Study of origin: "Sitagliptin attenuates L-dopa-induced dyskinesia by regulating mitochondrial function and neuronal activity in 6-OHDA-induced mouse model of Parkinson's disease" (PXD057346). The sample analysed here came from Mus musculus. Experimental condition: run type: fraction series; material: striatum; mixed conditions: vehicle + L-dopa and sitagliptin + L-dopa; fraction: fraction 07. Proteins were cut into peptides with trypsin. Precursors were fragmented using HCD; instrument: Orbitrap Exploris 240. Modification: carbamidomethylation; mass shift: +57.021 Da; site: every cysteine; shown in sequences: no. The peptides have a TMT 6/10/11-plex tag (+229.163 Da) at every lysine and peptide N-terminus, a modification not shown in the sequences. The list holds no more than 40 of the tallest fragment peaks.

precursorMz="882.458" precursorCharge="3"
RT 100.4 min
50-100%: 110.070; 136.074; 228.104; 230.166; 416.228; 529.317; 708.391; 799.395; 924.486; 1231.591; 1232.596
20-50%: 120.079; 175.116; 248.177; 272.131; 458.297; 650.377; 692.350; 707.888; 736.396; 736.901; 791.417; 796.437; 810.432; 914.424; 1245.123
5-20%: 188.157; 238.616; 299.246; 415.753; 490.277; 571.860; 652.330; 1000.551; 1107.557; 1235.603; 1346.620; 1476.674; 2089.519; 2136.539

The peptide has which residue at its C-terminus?
Residue: arginine (R).

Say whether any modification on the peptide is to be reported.
Yes, it has deamidation on N2.

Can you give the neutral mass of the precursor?
(m/z − 1.00728) × 3 = 2644.352 Da.

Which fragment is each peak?
175.116: y1 +R
652.330: y5
799.395: y6 +F
914.424: y7 +D
1231.591: y10 +GFL
1346.620: y11 +D
416.228: b2 +AN[Deamidated]
415.753: b4++ +GK
529.317: b6++ +LN
650.377: b8++ +LE
707.888: b9++ +D
736.396: b10++ +G
272.131: y2-NH3
120.079: imm F
136.074: imm Y
230.166: tag ion
708.391: b9++ 13C
736.901: b10++ 13C
1232.596: y10 13C

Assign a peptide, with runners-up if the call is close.
AN[Deamidated]GKLNLEDGFLDFYSINR - confident

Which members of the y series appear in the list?
y1, y5, y6, y7, y10 and y11.

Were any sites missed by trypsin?
1 in total, after K4.